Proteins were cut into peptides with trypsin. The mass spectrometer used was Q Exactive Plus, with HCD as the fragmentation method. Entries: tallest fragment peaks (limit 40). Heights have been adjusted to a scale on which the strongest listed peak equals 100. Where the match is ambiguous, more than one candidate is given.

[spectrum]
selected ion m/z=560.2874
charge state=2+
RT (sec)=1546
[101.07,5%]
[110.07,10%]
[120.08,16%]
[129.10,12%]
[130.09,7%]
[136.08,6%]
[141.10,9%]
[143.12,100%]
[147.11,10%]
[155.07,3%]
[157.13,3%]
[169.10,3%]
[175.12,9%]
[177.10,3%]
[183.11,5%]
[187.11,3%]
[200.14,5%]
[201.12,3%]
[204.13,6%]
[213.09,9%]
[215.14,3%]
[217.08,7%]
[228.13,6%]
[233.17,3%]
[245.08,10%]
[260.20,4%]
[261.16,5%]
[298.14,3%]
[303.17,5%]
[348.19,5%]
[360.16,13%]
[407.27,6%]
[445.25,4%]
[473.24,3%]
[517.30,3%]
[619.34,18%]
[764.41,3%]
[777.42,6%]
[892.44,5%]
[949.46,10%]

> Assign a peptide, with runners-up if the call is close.
#1 [+57.0215]-IGDSAPDFIK (fairly high, 85%)

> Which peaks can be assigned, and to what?
120.08	imm. F
129.10	y1-18
130.09	y1-17
141.10	int(AP-28)
143.12	a1
147.11	y1
169.10	int(AP)
200.14	a2
213.09	int(PD)
228.13	b2
260.20	y2
360.16	int(PDF)
407.27	y3
473.24	int(PDFI)
619.34	y5
777.42	y7
892.44	y8
949.46	y9

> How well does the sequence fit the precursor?
theoretical_mz=560.2877; error=-0.5 ppm.

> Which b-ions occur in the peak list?
b2.

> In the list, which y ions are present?
y1, y2, y3, y5, y7, y8 and y9.

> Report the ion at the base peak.
What appears at m/z 143.12 is a1, namely the first residue (I), charge 1+, minus CO.